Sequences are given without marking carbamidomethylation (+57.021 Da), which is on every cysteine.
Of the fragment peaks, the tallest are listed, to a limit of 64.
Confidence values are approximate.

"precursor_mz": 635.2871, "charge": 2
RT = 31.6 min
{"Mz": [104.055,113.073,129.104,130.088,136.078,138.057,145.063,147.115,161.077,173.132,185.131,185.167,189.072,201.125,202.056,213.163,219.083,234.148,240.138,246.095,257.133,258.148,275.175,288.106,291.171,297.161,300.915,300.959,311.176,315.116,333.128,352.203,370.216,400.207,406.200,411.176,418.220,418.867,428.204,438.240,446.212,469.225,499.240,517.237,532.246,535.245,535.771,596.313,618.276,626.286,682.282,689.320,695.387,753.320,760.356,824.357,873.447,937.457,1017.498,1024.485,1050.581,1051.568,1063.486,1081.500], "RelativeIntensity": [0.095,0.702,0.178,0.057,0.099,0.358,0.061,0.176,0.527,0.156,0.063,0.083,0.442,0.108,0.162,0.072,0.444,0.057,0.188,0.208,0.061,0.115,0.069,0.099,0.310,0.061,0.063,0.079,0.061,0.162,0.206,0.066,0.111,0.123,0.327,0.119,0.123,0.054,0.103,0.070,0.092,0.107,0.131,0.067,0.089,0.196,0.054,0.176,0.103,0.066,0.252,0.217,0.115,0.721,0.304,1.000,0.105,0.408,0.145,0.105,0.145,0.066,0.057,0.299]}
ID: GMGSLAAM[Oxidation]EN[Deamidated]GSK
Certainty: high
Runners-up: none close
PTMs: oxidation on M8 and deamidation on N10
Molecular formula: C49H84N14O21S2
Calculated monoisotopic mass: 1268.5377 Da
Precursor mass error: +17.3 ppm
Protein match: Inosine-5'-monophosphate dehydrogenase (guaB, A0A1D2KFH5)
Species: Brochothrix thermosphacta
Observed mass: 1268.560 Da
Order taken from the database: G1-M2
Fragment assignments: 104.055 (imm M), 129.104 (y1-H2O), 130.088 (y1-NH3), 145.063 (internal GS), 147.115 (y1), 161.077 (a2), 173.132 (internal SL-CO), 185.131 (internal LA), 189.072 (b2), 201.125 (internal SL), 219.083 (internal AM[Oxidation]), 234.148 (y2), 240.138 (internal GSL-H2O), 246.095 (b3), 258.148 (internal GSL), 291.171 (y3), 315.116 (b4-H2O), 333.128 (b4), 406.200 (y4), 418.220 (a5), 428.204 (b5-H2O), 446.212 (b5), 469.225 (y9 2+), 499.240 (b6-H2O), 517.237 (y5-H2O), 532.246 (y11-H2O 2+), 535.245 (y5), 626.286 (precursor-H2O 2+), 682.282 (y6), 689.320 (y7-CH4SO), 753.320 (y7), 760.356 (y8-CH4SO), 824.357 (y8), 873.447 (y9-CH4SO), 1017.498 (y11-CH4SO), 1024.485 (y10), 1063.486 (y11-H2O), 1081.500 (y11)

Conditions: Sample details: material: bacterial cells; medium: meat simulation medium; time: exponential growth phase. Protein digestion was performed with trypsin. The spectra come from Q Exactive HF-X, and fragmentation was by HCD.